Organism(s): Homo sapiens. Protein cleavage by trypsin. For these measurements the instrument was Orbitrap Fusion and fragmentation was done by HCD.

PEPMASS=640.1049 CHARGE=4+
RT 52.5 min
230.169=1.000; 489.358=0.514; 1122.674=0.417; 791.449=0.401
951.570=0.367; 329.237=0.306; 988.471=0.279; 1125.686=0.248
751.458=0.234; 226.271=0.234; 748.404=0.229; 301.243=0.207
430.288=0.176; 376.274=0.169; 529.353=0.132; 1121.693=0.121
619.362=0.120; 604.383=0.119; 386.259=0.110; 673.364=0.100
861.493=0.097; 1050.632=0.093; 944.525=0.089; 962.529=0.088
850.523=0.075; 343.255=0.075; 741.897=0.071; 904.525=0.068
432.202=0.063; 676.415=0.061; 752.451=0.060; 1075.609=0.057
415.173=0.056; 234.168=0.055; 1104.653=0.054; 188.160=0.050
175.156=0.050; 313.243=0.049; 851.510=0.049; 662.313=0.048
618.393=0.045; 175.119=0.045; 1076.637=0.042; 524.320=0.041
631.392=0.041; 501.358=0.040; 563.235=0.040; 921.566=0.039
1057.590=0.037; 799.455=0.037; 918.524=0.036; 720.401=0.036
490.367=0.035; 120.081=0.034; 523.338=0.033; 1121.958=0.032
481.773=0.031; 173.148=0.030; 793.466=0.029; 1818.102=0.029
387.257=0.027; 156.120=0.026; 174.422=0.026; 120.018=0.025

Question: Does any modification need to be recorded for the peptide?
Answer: The answer is yes: a TMT 6/10/11-plex tag on the N-terminus, a TMT 6/10/11-plex tag on K9 and carbamidomethylation on C16.

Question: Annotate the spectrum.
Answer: y1 +R 175.119, y3 +PC(cam) 432.202, y4 +M 563.235, y5 +V 662.313, y8 +PTQ 988.471, y9(2+) +K(tmt) 673.364, y10(2+) +H 741.897, b1 +(tmt)-I 343.255, b3 +FE 619.362, b4 +E 748.404, b5 +L 861.493, b6 +T 962.529, b7 +L 1075.609, y3-NH3 415.173, b6-H2O 944.525, imm(F) 120.081, tag ion 230.169

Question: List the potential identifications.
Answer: (tmt)-IFEELTLHK(tmt)PTQVMPC(cam)R
Match probability: 0.99

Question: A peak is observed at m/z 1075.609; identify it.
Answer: Peak m/z 1075.609 -> b7: the first 7 residues (IFEELTL), charge 1+.